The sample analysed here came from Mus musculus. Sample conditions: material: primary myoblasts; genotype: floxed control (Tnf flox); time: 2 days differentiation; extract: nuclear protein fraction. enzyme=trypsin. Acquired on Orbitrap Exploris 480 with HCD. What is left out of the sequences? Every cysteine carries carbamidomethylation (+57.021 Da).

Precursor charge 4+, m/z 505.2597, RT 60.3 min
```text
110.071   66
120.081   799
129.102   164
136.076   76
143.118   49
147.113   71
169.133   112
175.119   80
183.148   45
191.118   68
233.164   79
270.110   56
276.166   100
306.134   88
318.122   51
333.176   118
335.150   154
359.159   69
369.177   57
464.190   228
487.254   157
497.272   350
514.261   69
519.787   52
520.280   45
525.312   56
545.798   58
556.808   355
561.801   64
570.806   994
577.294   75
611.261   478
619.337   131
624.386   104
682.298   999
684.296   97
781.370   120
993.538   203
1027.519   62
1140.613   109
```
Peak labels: 682.298: y5 | 570.806: b10 2+ | 120.081: Imm-F | 611.261: y4 | 497.272: b9 2+ | 464.190: y3 | 993.538: b9 | 335.150: y2 | 619.337: b11 2+ | 781.370: y6 | 1140.613: b10 | 306.134: y4 2+ | 175.119: y1 | 110.071: Imm-H | 561.801: b10-H2O 2+ | 318.122: y2-NH3
Interpretation: LKDVHETLGFPVAFECR (confident, 99%)
Modified residues: only the fixed ones
Molecular formula: C91H140N24O26S
Calculated mass: 2017.0091 Da
Mass error: +0.3 ppm
Bonds covered: 8 of 16
Taxon: Mus musculus
Neutral mass: 2017.010 Da
Order not shown by the fragments: L1-G9